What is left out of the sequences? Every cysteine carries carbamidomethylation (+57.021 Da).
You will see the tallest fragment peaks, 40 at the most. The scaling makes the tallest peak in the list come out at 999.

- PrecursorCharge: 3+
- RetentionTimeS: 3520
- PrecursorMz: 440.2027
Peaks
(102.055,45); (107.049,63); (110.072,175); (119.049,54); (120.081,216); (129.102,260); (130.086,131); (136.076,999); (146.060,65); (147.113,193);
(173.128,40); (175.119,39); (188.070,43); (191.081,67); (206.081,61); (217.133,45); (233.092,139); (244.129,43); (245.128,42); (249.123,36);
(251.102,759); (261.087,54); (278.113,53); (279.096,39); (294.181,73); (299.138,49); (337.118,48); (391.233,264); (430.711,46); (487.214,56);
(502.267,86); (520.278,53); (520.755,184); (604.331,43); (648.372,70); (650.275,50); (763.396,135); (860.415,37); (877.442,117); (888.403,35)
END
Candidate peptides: {"DYYNDKEPFK": "very high, 99%"}
PTMs: none; Formula: C61H83N13O20; Matched intensity: 80%; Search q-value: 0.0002; Precursor neutral mass: 1317.586 Da; Order not shown by the fragments: D1-Y2
Ions assigned: Imm-E (102.055); Imm-F (120.081); y1-H2O (129.102); y1-NH3 (130.086); Imm-Y (136.076); y1 (147.113); int PF-CO (217.133); int DK (244.129); int PF (245.128); a2 (251.102); b2-H2O (261.087); int YN (278.113); b2 (279.096); y2 (294.181); y3 (391.233); y7-NH3²⁺ (430.711); int NDKE (487.214); y4-H2O (502.267); y4 (520.278); y8²⁺ (520.755); y5 (648.372); y6 (763.396); y7-NH3 (860.415); y7 (877.442)

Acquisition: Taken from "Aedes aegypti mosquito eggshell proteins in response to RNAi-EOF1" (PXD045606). The sample was obtained from Aedes aegypti aegypti. Recorded for this sample: material: eggshell from mature ovarian follicles; extract: 6 M guanidine hydrochloride extraction, gel band; time: 4 days after blood meal. For digestion, trypsin was used. The mass spectrometer was Q Exactive Plus.